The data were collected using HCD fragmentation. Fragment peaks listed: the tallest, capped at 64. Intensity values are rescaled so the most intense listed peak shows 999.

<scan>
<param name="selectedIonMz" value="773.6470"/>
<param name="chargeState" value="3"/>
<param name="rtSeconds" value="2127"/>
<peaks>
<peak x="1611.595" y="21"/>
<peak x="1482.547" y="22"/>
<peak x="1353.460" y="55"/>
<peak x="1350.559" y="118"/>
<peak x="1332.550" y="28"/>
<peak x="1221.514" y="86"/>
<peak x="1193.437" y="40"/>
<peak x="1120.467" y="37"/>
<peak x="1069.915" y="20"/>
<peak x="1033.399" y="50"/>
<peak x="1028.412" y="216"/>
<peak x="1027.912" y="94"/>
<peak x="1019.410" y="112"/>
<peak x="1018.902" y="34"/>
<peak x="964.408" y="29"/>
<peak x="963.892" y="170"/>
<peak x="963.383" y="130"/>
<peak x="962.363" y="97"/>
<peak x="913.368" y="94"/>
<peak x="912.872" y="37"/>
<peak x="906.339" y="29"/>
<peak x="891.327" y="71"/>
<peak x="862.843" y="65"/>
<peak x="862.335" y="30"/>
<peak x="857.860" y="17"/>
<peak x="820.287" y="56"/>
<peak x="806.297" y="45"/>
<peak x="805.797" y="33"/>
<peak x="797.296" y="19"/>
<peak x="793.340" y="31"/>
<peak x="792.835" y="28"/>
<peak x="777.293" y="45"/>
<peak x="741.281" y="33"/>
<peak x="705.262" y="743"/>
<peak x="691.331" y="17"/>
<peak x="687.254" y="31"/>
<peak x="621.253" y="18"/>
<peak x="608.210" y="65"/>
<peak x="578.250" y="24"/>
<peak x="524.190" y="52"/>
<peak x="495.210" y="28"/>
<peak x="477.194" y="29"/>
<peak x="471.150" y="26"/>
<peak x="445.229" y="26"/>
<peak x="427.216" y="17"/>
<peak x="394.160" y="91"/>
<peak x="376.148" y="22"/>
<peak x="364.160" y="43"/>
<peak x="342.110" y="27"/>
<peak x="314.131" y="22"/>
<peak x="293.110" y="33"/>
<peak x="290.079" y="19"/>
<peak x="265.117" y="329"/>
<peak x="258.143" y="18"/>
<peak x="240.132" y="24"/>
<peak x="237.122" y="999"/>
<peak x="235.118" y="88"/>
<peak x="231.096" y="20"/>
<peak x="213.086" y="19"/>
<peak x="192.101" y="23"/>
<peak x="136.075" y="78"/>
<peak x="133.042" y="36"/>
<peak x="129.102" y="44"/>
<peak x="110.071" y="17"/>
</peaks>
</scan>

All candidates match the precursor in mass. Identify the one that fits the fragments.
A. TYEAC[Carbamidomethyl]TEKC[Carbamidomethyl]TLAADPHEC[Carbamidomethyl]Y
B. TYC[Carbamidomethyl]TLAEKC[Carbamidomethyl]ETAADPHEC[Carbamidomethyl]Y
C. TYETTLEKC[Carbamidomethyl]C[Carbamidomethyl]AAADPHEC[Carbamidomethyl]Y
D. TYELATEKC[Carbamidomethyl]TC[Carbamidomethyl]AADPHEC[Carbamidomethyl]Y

Option C: TYETTLEKC[Carbamidomethyl]C[Carbamidomethyl]AAADPHEC[Carbamidomethyl]Y. Matched ions (b and y): 11 for A, 9 for B, 19 for C and 11 for D.

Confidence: 0.99
Interpreted peaks:
342.110	y2
471.150	y3
608.210	y4
705.262	y5
820.287	y6
891.327	y7
962.363	y8
1033.399	y9
1193.437	y10
1353.460	y11
741.281	y12^2
805.797	y13^2
862.335	y14^2
912.872	y15^2
963.383	y16^2
1027.912	y17^2
265.117	b2
394.160	b3
495.210	b4
687.254	y5-H2O
797.296	y13-NH3^2
1018.902	y17-H2O^2
376.148	b3-H2O
477.194	b4-H2O
691.331	b6-H2O
237.122	a2
213.086	int(DP)
231.096	int(ET)
235.118	int(PH)
240.132	int(EK-H2O)
258.143	int(EK)
290.079	int(EC[Carbamidomethyl])
293.110	int(YE)
364.160	int(PHE)
445.229	int(ETTL)
524.190	int(PHEC[Carbamidomethyl])
110.071	Imm-H
133.042	Imm-C(cam)
136.075	Imm-Y
806.297	y13^2 iso1
963.892	y16^2 iso1
1028.412	y17^2 iso1